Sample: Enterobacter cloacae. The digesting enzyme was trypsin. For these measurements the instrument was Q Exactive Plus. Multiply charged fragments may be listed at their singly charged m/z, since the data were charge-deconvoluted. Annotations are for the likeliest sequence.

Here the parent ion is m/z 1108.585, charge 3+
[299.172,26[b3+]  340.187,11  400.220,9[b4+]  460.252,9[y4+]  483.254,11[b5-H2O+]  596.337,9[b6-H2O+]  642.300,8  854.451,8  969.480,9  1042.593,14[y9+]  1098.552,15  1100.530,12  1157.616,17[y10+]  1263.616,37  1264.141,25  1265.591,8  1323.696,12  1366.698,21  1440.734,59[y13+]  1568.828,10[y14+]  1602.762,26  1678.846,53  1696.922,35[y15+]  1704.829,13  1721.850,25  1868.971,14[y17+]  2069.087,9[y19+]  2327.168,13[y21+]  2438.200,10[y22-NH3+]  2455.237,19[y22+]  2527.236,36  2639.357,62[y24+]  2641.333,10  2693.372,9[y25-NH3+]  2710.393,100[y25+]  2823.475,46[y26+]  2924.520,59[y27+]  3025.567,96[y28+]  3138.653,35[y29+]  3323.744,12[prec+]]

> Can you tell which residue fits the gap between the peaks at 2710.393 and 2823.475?
Spacing 113.082 -> leucine or isoleucine (L/I), residue mass 113.084.

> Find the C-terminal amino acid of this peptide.
Arginine, R.

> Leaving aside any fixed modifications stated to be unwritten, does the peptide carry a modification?
Modifications to report: none.

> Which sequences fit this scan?
NALTTLALAQEESLGDKKPADDLLNLEGLDR
Probability: 0.99
Other candidates: none

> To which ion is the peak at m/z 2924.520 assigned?
The ion at m/z 2924.520 is y27+, corresponding to the last 27 residues (TLALAQEESLGDKKPADDLLNLEGLDR), charge 1+.